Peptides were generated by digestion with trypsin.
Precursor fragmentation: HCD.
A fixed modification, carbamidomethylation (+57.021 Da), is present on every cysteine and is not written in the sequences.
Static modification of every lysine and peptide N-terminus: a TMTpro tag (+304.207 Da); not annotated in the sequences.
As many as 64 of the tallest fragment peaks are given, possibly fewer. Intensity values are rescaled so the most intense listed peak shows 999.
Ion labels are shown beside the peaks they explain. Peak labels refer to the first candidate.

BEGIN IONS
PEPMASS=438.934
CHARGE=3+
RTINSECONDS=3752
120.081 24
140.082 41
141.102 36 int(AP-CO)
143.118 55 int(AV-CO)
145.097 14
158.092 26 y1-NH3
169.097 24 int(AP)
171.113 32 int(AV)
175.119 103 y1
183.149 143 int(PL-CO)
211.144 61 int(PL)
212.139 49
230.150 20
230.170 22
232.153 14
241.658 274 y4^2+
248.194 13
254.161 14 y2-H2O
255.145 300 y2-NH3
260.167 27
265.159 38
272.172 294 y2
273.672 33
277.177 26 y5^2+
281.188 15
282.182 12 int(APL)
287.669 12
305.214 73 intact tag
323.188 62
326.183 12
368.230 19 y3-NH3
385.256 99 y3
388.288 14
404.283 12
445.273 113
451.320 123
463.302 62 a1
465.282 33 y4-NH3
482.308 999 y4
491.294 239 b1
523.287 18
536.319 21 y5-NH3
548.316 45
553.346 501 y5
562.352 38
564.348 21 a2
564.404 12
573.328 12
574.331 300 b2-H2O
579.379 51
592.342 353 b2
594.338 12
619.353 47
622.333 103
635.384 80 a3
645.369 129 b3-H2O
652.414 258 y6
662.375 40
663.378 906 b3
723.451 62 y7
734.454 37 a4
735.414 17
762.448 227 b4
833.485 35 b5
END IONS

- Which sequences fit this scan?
  WTAVAPLPR
Probability: 99%

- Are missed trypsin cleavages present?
  None present.

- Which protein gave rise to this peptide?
  Kelch repeat and BTB domain-containing protein 11 (Kbtbd11, Q8BNW9), residues 441 to 449.

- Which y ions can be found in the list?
  y1, y2, y3, y4, y5, y6 and y7.

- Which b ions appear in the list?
  b1, b2, b3, b4 and b5.